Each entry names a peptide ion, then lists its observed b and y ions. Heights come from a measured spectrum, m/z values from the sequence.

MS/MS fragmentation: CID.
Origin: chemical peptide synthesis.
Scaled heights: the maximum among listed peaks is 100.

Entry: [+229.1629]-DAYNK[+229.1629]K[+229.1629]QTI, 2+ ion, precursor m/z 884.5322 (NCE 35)
(345.197,5) "b1",(416.234,2) "b2",(538.366,2) "y5^2+",
(579.298,2) "b3",(595.387,3) "y6^2+",(676.919,2) "y7^2+",
(693.341,2) "b4",(704.432,15) "b6^2+",(712.437,100) "y8^2+",
(718.466,6) "y4",(768.461,25) "b7^2+",(818.985,22) "b8^2+",
(1050.598,4) "b5",(1075.724,4) "y5",(1189.767,5) "y6",
(1352.830,3) "y7",(1423.867,7) "y8"

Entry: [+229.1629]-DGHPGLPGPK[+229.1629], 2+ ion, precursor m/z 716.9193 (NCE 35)
(345.197,16) "b1",(376.276,9) "y1",(402.219,7) "b2",
(403.722,2) "b6^2+",(447.784,4) "y7^2+",(473.328,14) "y2",
(480.759,2) "b8^2+",(516.314,2) "y8^2+",(529.285,2) "b9^2+",
(530.350,5) "y3",(539.278,62) "b3",(544.824,6) "y9^2+",
(627.403,100) "y4",(636.330,4) "b4",(693.352,11) "b5",
(740.487,7) "y5",(797.508,5) "y6",(806.436,46) "b6",
(894.561,77) "y7",(903.489,3) "b7",(960.510,4) "b8",
(1031.620,1) "y8",(1088.641,9) "y9"

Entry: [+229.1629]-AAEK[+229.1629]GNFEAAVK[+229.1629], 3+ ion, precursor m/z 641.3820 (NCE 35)
(273.694,5) "y3^2+",(301.207,11) "b1",(372.244,6) "b2",
(376.276,37) "y1",(429.776,14) "b4^2+",(458.287,10) "b5^2+",
(475.344,32) "y2",(501.287,25) "b3",(515.308,63) "b6^2+",
(546.381,34) "y3",(588.843,59) "b7^2+",(617.418,61) "y4",
(653.364,100) "b8^2+",(688.882,69) "b9^2+",(711.429,36) "y9^2+",
(724.401,55) "b10^2+",(746.461,23) "y5",(773.935,29) "b11^2+",
(775.951,7) "y10^2+",(811.469,37) "y11^2+",(858.545,2) "b4",
(893.529,12) "y6",(915.566,1) "b5",(1007.572,3) "y7",
(1029.609,2) "b6",(1064.594,8) "y8",(1305.720,2) "b8",
(1376.757,2) "b9",(1447.795,2) "b10",(1546.863,2) "b11"

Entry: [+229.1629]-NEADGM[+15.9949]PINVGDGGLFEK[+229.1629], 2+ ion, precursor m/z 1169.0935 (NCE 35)
(376.276,6) "y1",(473.256,10) "b2",(505.318,3) "y2",
(544.293,10) "b3",(652.387,6) "y3",(659.320,68) "b4",
(716.341,6) "b5",(863.377,19) "b6",(879.514,100) "y6",
(994.541,3) "y7",(1051.562,26) "y8",(1073.513,13) "b8",
(1150.631,16) "y9",(1187.556,3) "b9",(1264.673,16) "y10",
(1286.625,10) "b10",(1458.673,32) "b12",(1474.810,29) "y12",
(1678.867,16) "y14"

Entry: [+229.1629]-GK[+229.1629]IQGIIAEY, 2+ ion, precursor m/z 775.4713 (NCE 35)
(471.810,16) "b5^2+",(528.352,49) "b6^2+",(584.895,63) "b7^2+",
(620.413,56) "b8^2+",(644.450,2) "b2",(684.934,100) "b9^2+",
(757.534,3) "b3",(885.592,4) "b4",(942.614,2) "b5",
(1055.698,6) "b6",(1168.782,3) "b7",(1239.819,2) "b8"

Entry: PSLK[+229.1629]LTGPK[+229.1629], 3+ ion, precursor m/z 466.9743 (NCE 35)
(185.092,3) "b2",(237.168,5) "y2^2+",(265.679,2) "y3^2+",
(298.176,3) "b3",(316.202,2) "y4^2+",(328.221,67) "b4^2+",
(372.744,2) "y5^2+",(376.276,24) "y1",(384.763,52) "b5^2+",
(435.287,61) "b6^2+",(473.328,44) "y2",(512.324,5) "b8^2+",
(530.350,100) "y3",(551.373,16) "y6^2+",(607.915,14) "y7^2+",
(631.398,47) "y4",(651.431,9) "y8^2+",(655.434,5) "b4",
(744.482,8) "y5"

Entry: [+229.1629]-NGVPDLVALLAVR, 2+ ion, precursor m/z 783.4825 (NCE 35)
(344.213,11) "b1",(345.224,2) "y3",(401.235,32) "b2",
(458.309,2) "y4",(500.303,49) "b3",(571.393,2) "y5",
(642.430,4) "y6",(712.383,35) "b5",(741.498,4) "y7",
(825.467,9) "b6",(854.582,46) "y8",(924.535,5) "b7",
(969.609,2) "y9",(995.572,9) "b8",(1066.662,100) "y10",
(1108.656,6) "b9",(1165.730,4) "y11",(1221.740,4) "b10",
(1222.752,13) "y12",(1292.778,4) "b11",(1391.846,4) "b12"

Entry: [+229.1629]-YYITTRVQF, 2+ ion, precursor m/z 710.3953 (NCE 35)
(294.145,3) "y2",(376.208,3) "y6^2+",(393.213,46) "y3",
(432.751,4) "y7^2+",(514.282,71) "y8^2+",(549.314,8) "y4",
(556.297,53) "b2",(563.827,18) "b7^2+",(627.856,89) "b8^2+",
(650.362,15) "y5",(669.381,51) "b3",(751.410,42) "y6",
(770.429,35) "b4",(864.494,47) "y7",(871.476,13) "b5",
(1027.557,100) "y8",(1126.646,6) "b7",(1254.704,1) "b8"